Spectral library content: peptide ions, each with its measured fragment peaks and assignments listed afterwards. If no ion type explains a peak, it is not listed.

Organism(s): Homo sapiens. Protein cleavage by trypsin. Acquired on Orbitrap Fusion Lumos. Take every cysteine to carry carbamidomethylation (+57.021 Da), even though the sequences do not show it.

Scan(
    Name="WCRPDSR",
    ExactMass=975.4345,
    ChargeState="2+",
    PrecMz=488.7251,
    peakList=[(112.09, 19, "imm. R-NH3"), (158.09, 15, "y1-NH3+"), (159.09, 104, "imm. W"), (175.12, 80, "y1+"), (244.14, 14, "y2-H2O+"), (245.12, 25, "y2-NH3+"), (262.15, 999, "y2+"), (315.67, 17, "y5++"), (319.12, 14, "a2+"), (347.12, 22, "b2+"), (359.17, 13, "y3-H2O+"), (377.18, 25, "y3+"), (395.68, 16, "y6++"), (456.22, 10, "y4-H2O+"), (474.23, 99, "y4+"), (479.72, 51, "p-H2O++"), (480.21, 87, "p-NH3++"), (486.19, 15, "b3-NH3+"), (503.22, 65, "b3+"), (613.31, 30, "y5-NH3+"), (698.27, 24, "b5-NH3+"), (715.30, 810, "b5+"), (773.34, 55, "y6-NH3+"), (802.33, 37, "b6+")]
)
Est. probability: 0.99